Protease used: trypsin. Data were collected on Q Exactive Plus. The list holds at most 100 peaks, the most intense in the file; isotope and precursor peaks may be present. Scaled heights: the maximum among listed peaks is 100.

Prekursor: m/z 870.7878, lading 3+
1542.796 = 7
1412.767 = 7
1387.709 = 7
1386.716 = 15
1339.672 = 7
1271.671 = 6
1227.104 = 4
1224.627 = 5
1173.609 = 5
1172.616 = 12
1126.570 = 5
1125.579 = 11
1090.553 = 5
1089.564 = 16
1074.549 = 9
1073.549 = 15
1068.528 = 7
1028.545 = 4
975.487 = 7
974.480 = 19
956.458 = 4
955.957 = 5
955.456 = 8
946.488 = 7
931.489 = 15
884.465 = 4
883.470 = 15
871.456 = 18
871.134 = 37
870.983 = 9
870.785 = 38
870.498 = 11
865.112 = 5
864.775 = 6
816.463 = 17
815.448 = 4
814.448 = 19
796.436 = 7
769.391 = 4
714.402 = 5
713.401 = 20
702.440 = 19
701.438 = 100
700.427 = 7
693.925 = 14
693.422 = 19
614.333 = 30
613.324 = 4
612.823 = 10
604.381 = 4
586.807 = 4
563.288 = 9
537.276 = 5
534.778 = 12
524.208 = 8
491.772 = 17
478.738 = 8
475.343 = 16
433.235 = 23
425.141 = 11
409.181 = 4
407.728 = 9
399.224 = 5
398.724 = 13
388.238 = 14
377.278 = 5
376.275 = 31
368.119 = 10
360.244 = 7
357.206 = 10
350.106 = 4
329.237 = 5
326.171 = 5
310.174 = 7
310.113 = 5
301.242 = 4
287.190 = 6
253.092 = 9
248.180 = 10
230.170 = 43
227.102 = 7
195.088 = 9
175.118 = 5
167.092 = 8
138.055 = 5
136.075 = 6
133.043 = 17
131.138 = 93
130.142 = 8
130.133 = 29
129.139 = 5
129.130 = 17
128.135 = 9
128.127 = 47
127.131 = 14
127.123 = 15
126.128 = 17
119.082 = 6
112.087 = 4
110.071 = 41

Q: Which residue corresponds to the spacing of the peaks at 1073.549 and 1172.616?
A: A residue mass of 99.068, that of valine (V), matches the observed gap of 99.067.

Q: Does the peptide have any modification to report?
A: Yes, record a TMT 6/10/11-plex tag on the N-terminus, carbamidomethylation on C7 and a TMT 6/10/11-plex tag on K20.

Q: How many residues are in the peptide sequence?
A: A total of 20 residues.

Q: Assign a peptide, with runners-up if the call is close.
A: [+229.1629]-GTPEVTC[+57.0215]VVVDVGHDDPEVK[+229.1629]
Estimated probability: 99%

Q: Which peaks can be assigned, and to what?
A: [(701.438, "y4"), (131.138, "tag reporter"), (128.127, "tag reporter"), (230.170, "tag ion"), (110.071, "imm. H"), (870.785, "precursor^3"), (376.275, "y1"), (614.333, "b4"), (130.133, "tag reporter"), (713.401, "b5"), (814.448, "b6"), (974.480, "b7"), (702.440, "y4 M+1"), (129.130, "tag reporter"), (133.043, "imm. C(cam)"), (126.128, "tag reporter"), (816.463, "y5"), (475.343, "y2"), (931.489, "y6"), (1073.549, "b8"), (127.123, "tag reporter"), (1386.716, "b11"), (388.238, "b2"), (127.131, "tag reporter"), (534.778, "y7^2"), (1172.616, "b9"), (425.141, "int. GHDD"), (1125.579, "y8"), (368.119, "int. HDD"), (612.823, "y9^2"), (1074.549, "b8 M+1"), (128.135, "tag reporter"), (195.088, "int. GH"), (563.288, "y8^2"), (253.092, "int. HD"), (167.092, "int. GH-CO"), (955.456, "b16^2"), (130.142, "tag reporter"), (796.436, "b6-H2O"), (227.102, "int. PE"), (1387.709, "b11 M+1"), (360.244, "a2"), (946.488, "a7"), (1542.796, "b13"), (975.487, "b7 M+1"), (1339.672, "y10"), (1271.671, "b10"), (287.190, "b1"), (864.775, "precursor-H2O^3"), (310.113, "int. GHD"), (129.139, "tag reporter"), (1224.627, "y9"), (377.278, "y1 M+1"), (714.402, "b5 M+1"), (865.112, "precursor-H2O^3 M+1"), (955.957, "b16^2 M+1"), (326.171, "int. PEV"), (613.324, "y9^2 M+1"), (815.448, "b6 M+1"), (956.458, "b16^2 M+2"), (604.381, "y3"), (409.181, "int. DVGH")]

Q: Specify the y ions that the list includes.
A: y1, y2, y3, y4, y5, y6, y7, y8, y9 and y10.